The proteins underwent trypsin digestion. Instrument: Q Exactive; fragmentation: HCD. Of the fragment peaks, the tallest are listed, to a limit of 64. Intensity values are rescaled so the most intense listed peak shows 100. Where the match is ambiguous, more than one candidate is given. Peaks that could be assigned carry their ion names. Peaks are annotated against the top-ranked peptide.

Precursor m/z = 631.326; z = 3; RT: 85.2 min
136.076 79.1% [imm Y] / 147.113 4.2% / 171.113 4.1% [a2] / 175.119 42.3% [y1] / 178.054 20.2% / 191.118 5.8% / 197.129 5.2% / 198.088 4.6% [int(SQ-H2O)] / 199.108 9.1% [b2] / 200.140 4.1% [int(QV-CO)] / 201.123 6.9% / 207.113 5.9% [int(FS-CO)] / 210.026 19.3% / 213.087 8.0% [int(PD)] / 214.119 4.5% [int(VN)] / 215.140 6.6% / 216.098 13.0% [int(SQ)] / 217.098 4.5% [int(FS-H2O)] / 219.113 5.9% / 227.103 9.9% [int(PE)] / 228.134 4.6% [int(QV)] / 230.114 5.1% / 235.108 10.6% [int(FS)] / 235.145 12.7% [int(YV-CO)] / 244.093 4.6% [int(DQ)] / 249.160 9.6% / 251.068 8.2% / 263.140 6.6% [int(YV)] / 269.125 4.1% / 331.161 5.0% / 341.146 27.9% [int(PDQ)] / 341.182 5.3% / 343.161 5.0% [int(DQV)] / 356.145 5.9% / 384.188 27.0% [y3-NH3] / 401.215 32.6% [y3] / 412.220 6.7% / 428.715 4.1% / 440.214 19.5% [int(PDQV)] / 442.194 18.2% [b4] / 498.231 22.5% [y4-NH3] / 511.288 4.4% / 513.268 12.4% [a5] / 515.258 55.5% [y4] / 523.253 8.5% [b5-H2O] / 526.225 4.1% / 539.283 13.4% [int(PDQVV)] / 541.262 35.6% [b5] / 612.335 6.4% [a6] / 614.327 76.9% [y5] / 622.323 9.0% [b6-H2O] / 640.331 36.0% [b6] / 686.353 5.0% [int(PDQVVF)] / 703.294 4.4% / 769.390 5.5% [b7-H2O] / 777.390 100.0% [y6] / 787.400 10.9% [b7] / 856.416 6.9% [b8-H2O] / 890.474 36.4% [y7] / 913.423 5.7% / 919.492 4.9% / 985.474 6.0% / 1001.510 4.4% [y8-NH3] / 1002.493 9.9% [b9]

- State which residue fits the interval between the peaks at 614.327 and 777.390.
  The residue mass of tyrosine (Y) is 163.063, which matches the gap of 163.063.

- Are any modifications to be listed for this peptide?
  No, there is none to report.

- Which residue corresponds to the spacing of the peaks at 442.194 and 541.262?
  Between the peaks lies a gap of 99.068, matching valine (V), for which the residue mass is 99.068.

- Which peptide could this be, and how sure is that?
  TPDQVVFSQLYVNPER
Chance of being right: 0.99

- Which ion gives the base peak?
  m/z 777.390 corresponds to y6, i.e. the last 6 residues (YVNPER), charge 1+.